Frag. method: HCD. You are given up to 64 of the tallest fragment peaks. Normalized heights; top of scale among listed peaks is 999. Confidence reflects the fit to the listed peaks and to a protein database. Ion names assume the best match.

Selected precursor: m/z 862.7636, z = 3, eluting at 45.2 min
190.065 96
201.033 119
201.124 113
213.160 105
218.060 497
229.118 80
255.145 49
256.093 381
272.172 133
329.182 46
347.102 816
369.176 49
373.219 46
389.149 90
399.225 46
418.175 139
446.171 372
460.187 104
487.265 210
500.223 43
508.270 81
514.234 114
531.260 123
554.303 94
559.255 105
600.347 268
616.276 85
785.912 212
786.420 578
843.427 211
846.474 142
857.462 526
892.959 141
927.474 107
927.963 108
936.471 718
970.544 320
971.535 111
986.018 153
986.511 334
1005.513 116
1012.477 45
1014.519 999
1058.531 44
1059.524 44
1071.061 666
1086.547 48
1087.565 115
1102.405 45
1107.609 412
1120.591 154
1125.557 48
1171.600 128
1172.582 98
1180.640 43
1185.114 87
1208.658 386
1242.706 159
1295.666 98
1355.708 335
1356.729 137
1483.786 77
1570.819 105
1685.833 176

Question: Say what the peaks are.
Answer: 272.17 y2, 373.22 y3, 487.27 y4, 600.35 y5, 786.42 y6, 857.46 y7, 970.54 y8, 1107.61 y9, 554.30 y9++, 1208.66 y10, 1355.71 y11, 1483.79 y12, 1570.82 y13, 785.91 y13++, 1685.83 y14, 843.43 y14++, 892.96 y15++, 936.47 y16++, 986.02 y17++, 1014.52 y18++, 1071.06 y19++, 1120.59 y20++, 1185.11 y21++, 218.06 b2, 347.10 b3, 446.17 b4, 559.26 b5, 616.28 b6, 255.15 y2-NH3, 927.47 y16-H2O++, 927.96 y16-NH3++, 1005.51 y18-H2O++, 190.07 a2, 418.18 a4, 531.26 a5, 201.12 int EV-CO, 213.16 int VL, 229.12 int EV, 329.18 int INT, 389.15 int C[Carbamidomethyl]EV, 399.23 int EVLG, 508.27 int HLAW, 986.51 y17++ isotope

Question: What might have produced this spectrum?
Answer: GC[Carbamidomethyl]EVLGVSVDSQFTHLAWINTPR
Certainty: secure
Alternative assignments: nothing close